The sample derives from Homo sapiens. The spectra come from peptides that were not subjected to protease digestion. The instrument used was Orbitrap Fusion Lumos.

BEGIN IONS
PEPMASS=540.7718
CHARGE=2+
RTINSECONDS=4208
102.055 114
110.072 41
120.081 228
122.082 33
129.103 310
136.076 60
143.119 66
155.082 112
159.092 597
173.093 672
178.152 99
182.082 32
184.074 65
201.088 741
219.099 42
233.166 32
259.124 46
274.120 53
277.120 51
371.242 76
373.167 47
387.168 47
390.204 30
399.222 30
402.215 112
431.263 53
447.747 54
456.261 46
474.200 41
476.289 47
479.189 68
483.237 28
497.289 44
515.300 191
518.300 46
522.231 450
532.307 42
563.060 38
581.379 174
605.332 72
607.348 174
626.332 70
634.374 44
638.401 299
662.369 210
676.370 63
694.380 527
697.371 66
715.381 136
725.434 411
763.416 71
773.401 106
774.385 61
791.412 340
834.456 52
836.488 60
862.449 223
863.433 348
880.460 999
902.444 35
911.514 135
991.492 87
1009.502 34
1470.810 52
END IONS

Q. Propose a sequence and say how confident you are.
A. AEWSKLFEA, 0.99

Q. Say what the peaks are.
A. E immonium (102.055), F immonium (120.081), W immonium (159.092), a2 (173.093), b2 (201.088), y2 (219.099), int WS (274.120), int FE (277.120), b3 (387.168), int LFE (390.204), int WSK (402.215), b4 (474.200), int SKLF (476.289), int WSKL (515.300), int KLFE (518.300), y5 (607.348), y6-H2O (676.370), y6 (694.380), b6-H2O (697.371), b6 (715.381), a7 (834.456), b7 (862.449), y7-NH3 (863.433), y7 (880.460), b8 (991.492), y8 (1009.502)